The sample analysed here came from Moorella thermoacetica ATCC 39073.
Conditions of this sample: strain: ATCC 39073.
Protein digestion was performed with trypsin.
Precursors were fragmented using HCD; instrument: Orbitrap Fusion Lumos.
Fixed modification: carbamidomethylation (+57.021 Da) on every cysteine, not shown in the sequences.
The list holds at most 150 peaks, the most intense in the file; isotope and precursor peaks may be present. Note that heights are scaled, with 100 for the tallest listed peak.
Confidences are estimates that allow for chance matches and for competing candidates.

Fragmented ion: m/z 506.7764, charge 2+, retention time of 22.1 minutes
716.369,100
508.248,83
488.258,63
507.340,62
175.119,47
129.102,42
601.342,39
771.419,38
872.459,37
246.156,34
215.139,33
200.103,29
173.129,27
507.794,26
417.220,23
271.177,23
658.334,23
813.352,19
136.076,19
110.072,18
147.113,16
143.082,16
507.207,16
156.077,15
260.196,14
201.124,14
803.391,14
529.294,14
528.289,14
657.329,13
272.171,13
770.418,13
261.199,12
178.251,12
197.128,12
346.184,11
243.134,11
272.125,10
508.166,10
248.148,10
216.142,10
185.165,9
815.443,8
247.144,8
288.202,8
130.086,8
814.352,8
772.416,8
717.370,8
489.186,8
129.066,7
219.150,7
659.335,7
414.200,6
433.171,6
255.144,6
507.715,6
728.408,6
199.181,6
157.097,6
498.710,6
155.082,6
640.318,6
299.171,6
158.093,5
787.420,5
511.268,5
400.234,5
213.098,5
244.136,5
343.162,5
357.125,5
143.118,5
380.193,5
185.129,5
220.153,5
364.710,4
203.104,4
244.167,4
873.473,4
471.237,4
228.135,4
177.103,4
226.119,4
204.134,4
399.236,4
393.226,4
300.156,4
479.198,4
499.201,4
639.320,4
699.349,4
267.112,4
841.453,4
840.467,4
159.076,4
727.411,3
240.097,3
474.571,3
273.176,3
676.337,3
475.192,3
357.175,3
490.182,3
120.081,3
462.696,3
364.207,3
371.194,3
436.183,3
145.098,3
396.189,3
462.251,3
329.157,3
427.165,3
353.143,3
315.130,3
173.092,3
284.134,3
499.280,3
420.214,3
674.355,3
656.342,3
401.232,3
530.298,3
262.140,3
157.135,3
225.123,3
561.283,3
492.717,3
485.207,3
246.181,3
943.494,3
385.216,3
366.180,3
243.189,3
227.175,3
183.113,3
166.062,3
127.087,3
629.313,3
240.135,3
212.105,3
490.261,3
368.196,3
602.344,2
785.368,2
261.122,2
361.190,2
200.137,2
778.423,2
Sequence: EILEQQPR - possible, 45%; ELLEQQPR - possible, 45%
Neutral mass: 1011.538 Da
Annotation, assuming the first:
158.09 y1-NH3
175.12 y1
215.14 a2
216.14 a2 isotope
225.12 b2-H2O
243.13 b2
255.14 y2-NH3
272.17 y2
273.18 y2 isotope
400.23 y3
511.27 y4-NH3
528.29 y4
639.32 y5-H2O
657.33 y5
770.42 y6